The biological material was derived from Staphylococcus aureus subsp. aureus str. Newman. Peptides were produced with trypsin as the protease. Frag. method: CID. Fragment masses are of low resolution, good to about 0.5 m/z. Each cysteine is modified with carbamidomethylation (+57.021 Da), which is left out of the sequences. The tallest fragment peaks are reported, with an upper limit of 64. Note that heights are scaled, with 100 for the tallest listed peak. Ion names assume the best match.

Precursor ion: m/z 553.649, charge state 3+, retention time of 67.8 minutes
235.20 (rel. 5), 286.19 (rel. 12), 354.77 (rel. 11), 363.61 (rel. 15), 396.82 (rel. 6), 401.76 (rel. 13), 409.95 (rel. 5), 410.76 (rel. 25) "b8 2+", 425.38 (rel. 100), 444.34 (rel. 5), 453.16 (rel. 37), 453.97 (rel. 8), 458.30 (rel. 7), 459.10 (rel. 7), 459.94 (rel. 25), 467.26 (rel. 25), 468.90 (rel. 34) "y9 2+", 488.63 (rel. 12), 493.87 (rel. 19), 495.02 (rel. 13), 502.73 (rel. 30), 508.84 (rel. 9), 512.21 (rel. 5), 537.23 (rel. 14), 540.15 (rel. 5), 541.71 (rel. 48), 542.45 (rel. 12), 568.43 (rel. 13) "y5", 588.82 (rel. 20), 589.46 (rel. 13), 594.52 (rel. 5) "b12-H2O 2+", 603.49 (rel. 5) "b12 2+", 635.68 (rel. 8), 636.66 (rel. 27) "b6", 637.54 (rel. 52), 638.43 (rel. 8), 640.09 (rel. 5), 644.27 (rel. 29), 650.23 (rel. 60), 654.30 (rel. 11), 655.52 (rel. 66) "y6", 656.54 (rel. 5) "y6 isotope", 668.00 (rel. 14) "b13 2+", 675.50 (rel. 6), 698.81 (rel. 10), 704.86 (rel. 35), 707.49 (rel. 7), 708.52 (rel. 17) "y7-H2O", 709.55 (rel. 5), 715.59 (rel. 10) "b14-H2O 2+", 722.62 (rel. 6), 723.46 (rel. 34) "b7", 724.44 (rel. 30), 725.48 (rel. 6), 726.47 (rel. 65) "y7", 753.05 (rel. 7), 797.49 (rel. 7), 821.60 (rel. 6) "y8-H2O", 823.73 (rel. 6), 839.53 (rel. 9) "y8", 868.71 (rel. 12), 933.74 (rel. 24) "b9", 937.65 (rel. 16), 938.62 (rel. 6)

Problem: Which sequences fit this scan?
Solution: {"K[+8.0142]LLTGDSPLASNELGK[+8.0142]": 0.99}

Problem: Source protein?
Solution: Protein/nucleic acid deglycase HchA (hchA, A6QEK3), residues 264 to 279.

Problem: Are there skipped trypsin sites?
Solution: Count: 0.

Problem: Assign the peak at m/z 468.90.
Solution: m/z 468.90 is labelled y9 2+, which refers to the last 9 residues (PLASNELGK), charge 2+.

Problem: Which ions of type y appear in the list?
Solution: y5, y6, y7, y8 and y9.